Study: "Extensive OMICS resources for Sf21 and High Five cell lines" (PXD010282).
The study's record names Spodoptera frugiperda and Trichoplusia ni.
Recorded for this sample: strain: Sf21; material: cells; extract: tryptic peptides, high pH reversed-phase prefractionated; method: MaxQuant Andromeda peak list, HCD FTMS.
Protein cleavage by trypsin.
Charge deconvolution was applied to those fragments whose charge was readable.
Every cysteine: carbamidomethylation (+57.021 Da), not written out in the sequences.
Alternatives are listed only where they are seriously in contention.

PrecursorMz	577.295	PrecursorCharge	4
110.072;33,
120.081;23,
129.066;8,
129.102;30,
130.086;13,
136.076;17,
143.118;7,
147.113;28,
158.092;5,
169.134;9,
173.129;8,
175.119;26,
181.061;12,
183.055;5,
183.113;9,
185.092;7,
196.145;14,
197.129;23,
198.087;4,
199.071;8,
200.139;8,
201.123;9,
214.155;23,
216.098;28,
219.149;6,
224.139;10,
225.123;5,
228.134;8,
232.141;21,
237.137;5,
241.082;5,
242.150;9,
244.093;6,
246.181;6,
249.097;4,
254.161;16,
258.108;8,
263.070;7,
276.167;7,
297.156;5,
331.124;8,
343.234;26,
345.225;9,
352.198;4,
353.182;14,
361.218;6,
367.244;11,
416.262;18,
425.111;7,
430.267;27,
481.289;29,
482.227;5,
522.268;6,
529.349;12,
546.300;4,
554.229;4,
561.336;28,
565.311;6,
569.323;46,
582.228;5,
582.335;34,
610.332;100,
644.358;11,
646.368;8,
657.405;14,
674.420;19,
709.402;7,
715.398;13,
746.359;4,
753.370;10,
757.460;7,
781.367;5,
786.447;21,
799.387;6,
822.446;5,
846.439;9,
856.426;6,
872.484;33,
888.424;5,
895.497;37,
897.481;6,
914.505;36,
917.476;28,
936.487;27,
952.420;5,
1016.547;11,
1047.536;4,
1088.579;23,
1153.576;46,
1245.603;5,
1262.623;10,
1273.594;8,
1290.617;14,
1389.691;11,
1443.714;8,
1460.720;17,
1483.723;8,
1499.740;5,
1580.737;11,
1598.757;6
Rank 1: RPLNEVNTNDHVAMAVDSPVK
ID confidence: 99%
PTMs: none | Molecular formula: C97H160N30O33S | Intensity explained: 45% | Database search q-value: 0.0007 | Residues the ladder does not order: R1-P2, T8-H11, V16-D17
Annotation: 110.072 (Imm-H), 129.102 (y1-H2O), 130.086 (y1-NH3), 147.113 (y1), 175.119 (b3-H2O²⁺), 232.141 (b4-H2O²⁺), 237.137 (b2-NH3), 246.181 (y2), 254.161 (b2), 297.156 (b5-NH3²⁺), 331.124 (internal TND), 343.234 (y3), 367.244 (b3), 430.267 (y4), 481.289 (b4), 582.335 (a5), 610.332 (b5), 644.358 (y6), 709.402 (b6), 715.398 (y7), 799.387 (y15²⁺), 846.439 (y8), 917.476 (y9), 1016.547 (y10), 1153.576 (precursor²⁺), 1262.623 (a11), 1273.594 (b11-NH3), 1290.617 (b11), 1389.691 (b12), 1443.714 (b13-NH3), 1460.720 (b13), 1483.723 (y14), 1580.737 (y15-NH3)